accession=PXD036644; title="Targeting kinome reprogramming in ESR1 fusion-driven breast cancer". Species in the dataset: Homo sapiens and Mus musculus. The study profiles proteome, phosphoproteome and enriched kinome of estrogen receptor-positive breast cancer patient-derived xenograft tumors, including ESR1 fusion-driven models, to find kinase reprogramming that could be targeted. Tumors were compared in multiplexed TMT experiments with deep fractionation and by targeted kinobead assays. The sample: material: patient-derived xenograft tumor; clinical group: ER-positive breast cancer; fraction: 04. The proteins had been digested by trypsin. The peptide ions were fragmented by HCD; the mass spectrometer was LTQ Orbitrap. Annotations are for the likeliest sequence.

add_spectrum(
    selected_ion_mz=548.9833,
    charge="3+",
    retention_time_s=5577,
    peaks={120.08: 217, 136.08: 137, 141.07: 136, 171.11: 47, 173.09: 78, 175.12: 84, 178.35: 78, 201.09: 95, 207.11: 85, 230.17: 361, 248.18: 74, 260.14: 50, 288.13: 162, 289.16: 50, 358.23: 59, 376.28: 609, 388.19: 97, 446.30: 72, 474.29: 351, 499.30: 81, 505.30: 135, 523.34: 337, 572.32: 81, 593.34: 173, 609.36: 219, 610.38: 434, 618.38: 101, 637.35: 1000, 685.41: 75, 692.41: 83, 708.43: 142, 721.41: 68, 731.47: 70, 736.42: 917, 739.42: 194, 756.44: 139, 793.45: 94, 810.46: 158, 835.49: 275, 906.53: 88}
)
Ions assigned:
y1 376.28
y2 523.34
y3 610.38
y4 739.42
y5 810.46
b2 474.29
b3 637.35
b4 736.42
b5 835.49
b6 906.53
y4-H2O 721.41
a2 446.30
a3 609.36
a4 708.43
internal VA 171.11
internal AE-CO 173.09
internal AE 201.09
Imm-F 120.08
Imm-Y 136.08
tag ion 230.17
Assignment: [TMT6plex]-PFYVVAESFK[TMT6plex], near certain, 99%
Elemental formula: C75[13C]8H123N13[15N]2O19
Explained intensity: 75%
Backbone bonds with an ion: 8 of 9
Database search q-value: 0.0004
Observed mass: 1643.928 Da